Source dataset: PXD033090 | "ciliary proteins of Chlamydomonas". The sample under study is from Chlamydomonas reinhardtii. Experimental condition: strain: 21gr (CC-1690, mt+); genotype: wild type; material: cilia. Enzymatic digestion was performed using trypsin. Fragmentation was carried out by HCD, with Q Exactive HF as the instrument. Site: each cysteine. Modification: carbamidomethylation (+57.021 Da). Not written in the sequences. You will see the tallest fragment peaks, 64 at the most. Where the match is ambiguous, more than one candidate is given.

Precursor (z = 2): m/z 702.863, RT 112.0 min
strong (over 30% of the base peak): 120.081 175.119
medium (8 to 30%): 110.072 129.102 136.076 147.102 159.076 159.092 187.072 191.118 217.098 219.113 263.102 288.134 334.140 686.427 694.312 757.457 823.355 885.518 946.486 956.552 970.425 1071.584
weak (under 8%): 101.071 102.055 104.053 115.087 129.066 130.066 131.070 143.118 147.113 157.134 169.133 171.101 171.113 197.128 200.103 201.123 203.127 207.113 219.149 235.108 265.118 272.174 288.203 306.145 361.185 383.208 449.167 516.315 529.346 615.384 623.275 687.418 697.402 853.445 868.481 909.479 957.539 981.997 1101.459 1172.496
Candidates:
- DAFDAQAAVEVLR 99%
Chemical formula: C61H97N17O21
Calculated mass: 1403.7045 Da
Explained intensity: 54%
Bonds covered: 10 of 12
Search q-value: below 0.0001
Source protein: AAA+ ATPase domain-containing protein (CHLRE_06g297850v5, A0A2K3DQQ4)
Taxon: Chlamydomonas reinhardtii
Measured neutral mass: 1403.711 Da
Residues the ladder does not order: D1-A2, E10-V11
Annotated peaks:
* 175.119 = y1
* 288.203 = y2
* 516.315 = y4
* 615.384 = y5
* 686.427 = y6
* 757.457 = y7
* 885.518 = y8
* 956.552 = y9
* 1071.584 = y10
* 187.072 = b2
* 334.140 = b3
* 449.167 = b4
* 159.076 = a2
* 306.145 = a3
* 143.118 = internal AV-CO
* 171.113 = internal AV
* 191.118 = internal AF-CO
* 200.103 = internal AQ
* 219.113 = internal AF
* 235.108 = internal FD-CO
* 263.102 = internal FD
* 101.071 = immonium Q
* 102.055 = immonium E
* 120.081 = immonium F